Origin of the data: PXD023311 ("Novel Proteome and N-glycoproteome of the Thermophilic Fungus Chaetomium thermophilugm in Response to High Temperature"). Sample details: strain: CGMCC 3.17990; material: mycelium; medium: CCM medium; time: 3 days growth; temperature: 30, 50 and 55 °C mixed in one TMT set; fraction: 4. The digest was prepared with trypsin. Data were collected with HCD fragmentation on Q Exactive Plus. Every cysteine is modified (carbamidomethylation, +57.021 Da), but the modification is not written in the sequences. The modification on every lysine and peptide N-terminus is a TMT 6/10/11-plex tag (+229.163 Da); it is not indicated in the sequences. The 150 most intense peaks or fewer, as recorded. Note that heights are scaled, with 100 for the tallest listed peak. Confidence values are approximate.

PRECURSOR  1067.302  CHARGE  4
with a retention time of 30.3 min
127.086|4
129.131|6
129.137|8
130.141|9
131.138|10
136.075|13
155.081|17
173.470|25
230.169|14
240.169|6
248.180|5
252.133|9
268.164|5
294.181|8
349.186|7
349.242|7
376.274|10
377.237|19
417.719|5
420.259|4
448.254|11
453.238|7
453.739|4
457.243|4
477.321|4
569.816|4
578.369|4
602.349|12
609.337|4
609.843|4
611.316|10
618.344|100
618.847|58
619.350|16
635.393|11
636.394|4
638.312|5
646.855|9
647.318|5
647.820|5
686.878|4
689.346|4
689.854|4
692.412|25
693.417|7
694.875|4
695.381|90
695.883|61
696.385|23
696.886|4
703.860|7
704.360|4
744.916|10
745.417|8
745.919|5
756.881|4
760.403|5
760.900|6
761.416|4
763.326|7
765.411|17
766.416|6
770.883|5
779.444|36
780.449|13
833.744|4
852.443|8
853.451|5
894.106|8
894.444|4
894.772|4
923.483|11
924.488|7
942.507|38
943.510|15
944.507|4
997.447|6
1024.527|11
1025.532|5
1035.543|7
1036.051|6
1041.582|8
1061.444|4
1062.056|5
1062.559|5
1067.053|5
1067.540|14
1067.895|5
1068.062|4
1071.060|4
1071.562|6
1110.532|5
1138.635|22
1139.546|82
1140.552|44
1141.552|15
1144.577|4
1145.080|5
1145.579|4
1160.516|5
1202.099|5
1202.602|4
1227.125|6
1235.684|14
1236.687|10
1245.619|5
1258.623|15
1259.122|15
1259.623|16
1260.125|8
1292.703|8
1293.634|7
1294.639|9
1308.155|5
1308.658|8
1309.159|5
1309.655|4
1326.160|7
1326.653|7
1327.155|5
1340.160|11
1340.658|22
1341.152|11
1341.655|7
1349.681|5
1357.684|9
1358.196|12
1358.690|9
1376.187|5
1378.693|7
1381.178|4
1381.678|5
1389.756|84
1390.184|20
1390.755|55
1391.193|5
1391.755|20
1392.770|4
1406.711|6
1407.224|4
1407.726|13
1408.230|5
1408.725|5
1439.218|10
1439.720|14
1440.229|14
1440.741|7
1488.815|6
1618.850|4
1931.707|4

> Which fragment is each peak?
y1 +K 376.27
y2 +T 477.32
y3 +T 578.37
y4 +G 635.39
y5 +G 692.41
y6 +S 779.44
y7 +Y 942.51
y8 +V 1041.58
y9 +P 1138.64
y9^2 569.82
y10 +P 1235.68
y10^2 618.34
y11 +G 1292.70
y11^2 646.86
y12 +P 1389.76
y12^2 695.38
y13 +V 1488.82
y13^2 744.92
b1 +F 377.24
b4 +PGA 602.35
b5 +Y 765.41
b6 +S 852.44
b7 +A 923.48
b8 +T 1024.53
b9 +D 1139.55
b11 +PG 1293.63
b12 +I 1406.71
b14 +LV 1618.85
b18^2 1035.54
b19^2 +A 1071.06
b20^2 +M(ox) 1144.58
b22^2 +NN 1258.62
b23^2 +Y 1340.16
b25^2 +VV 1439.22
y10-H2O^2 609.34
b19-H2O^2 1062.06
b24-NH3^2 1381.18
a1 349.24
int(PG-CO) 127.09
int(PG) 155.08
int(PGP) 252.13
int(PGI) 268.16
int(PPV) 294.18
int(PGPP) 349.19
int(PGPPV) 448.25
int(PPVY) 457.24
int(PGPPVY) 611.32
imm. Y 136.08
cleaved tag 230.17
tag reporter 129.13
tag reporter 129.14
tag reporter 130.14
tag reporter 131.14
y10-H2O^2 M+1 609.84
y10^2 M+1 618.85
y10^2 M+2 619.35
y4 M+1 636.39
y5 M+1 693.42
y12^2 M+1 695.88
y12^2 M+2 696.39
y12^2 M+3 696.89
y13^2 M+1 745.42
y13^2 M+2 745.92
b5 M+1 766.42
y6 M+1 780.45
b6 M+1 853.45
b7 M+1 924.49
y7 M+1 943.51
y7 M+2 944.51
b8 M+1 1025.53
b18^2 M+1 1036.05
b19-H2O^2 M+1 1062.56
b19^2 M+1 1071.56
b9 M+1 1140.55
b9 M+2 1141.55
b20^2 M+1 1145.08
b20^2 M+2 1145.58
y10 M+1 1236.69
b22^2 M+1 1259.12
b22^2 M+2 1259.62
b22^2 M+3 1260.13
b11 M+1 1294.64
b23^2 M+1 1340.66
b23^2 M+2 1341.15
b23^2 M+3 1341.66
b24-NH3^2 M+1 1381.68
y12 M+1 1390.76
y12 M+2 1391.76
y12 M+3 1392.77
b25^2 M+1 1439.72
b25^2 M+2 1440.23
b25^2 M+3 1440.74

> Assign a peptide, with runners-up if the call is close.
FPGAYSATDPGILVNIHSAM(ox)NNYVVPGPPVYSGGTTK [almost certain]